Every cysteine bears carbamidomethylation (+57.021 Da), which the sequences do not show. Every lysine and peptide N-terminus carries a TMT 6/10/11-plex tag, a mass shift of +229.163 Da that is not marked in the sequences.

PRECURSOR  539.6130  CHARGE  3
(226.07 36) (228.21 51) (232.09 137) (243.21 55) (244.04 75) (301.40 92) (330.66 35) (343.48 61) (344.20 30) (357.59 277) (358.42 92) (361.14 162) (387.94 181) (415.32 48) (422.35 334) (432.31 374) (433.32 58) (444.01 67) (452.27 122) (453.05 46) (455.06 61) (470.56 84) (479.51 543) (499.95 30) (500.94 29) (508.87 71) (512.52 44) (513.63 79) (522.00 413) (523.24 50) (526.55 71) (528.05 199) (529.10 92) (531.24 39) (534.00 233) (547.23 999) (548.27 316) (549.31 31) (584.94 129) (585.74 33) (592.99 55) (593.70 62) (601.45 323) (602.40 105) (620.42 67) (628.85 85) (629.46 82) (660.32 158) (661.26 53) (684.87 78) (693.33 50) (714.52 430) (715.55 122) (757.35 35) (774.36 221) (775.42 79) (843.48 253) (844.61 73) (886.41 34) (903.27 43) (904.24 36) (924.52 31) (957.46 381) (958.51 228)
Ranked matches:
1. QGWLENIDAEGR (0.99)
Modified residues: only the fixed ones
Formula: C67[13C]4H110N19[15N]O23
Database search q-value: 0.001
Protein match: Spectrin beta chain, erythrocytic (Sptb, P15508)
Residues: 1318-1329
Peak labels: 232.09 y2, 301.40 b3 2+, 330.66 y6 2+, 361.14 y3, 387.94 y7 2+, 415.32 b2, 422.35 b5 2+, 432.31 y4, 433.32 y4 isotope, 452.27 y8 2+, 479.51 b6 2+, 508.87 y9 2+, 547.23 y5, 548.27 y5 isotope, 601.45 b3 or y10 2+, 628.85 b9 2+, 660.32 y6, 661.26 y6 isotope, 693.33 b10 2+, 714.52 b4, 715.55 b4 isotope, 757.35 y7-NH3, 774.36 y7, 775.42 y7 isotope, 843.48 b5, 844.61 b5 isotope, 886.41 y8-NH3, 957.46 b6, 958.51 b6 isotope

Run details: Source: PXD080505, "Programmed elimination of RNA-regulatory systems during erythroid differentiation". The study's record names Homo sapiens and Mus musculus. Sample details: material: sorted blood reticulocytes; method: TMT multiplexed, SPS-MS3 with FAIMS; fraction: BPRP fraction 01. Peptides were generated by digestion with trypsin. How were the ions fragmented? By CID. Fragment m/z values are accurate only to about 0.5.